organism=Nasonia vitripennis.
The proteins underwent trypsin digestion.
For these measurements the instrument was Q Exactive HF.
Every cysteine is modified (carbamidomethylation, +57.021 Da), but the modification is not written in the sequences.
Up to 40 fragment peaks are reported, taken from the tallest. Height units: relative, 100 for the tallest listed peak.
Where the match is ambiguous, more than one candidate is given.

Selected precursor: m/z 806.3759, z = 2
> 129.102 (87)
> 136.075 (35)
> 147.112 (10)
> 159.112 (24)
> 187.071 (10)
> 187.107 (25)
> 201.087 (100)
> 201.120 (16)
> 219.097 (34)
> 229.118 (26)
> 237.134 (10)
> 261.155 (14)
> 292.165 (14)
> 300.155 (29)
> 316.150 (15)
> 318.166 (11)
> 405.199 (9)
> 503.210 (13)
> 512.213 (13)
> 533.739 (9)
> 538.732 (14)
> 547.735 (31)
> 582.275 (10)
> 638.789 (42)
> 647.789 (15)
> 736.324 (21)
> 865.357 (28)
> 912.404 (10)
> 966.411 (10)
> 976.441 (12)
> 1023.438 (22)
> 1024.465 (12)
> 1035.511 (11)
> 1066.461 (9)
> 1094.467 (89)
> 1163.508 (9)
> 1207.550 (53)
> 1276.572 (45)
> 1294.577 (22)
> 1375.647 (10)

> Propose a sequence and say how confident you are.
1) VHNGPCAETGAISVEA, 0.99

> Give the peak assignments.
y2-H2O 201.09, b11 1094.47, b12 1207.55, b13-H2O 1276.57, b13-H2O^2 638.79, y2 219.10, b11^2 547.74, y3-H2O 300.16, b8 865.36, int VE 229.12, int SV 187.11, int SV-CO 159.11, b10 1023.44, b13 1294.58, b7 736.32, int SVE 316.15, b13^2 647.79, b11-H2O^2 538.73, b10^2 512.21, b10-H2O^2 503.21, y3 318.17, b2 237.13, b9 966.41, b14-H2O 1375.65, y4 405.20

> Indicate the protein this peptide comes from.
Kazal-like domain-containing protein (A0A7M7QMC3), residues 1226 to 1241; number of other genes with the same peptide: 3.

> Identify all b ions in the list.
b2, b7, b8, b9, b10, b11, b12 and b13.

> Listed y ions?
y2, y3 and y4.

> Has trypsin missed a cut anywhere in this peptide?
The peptide contains none.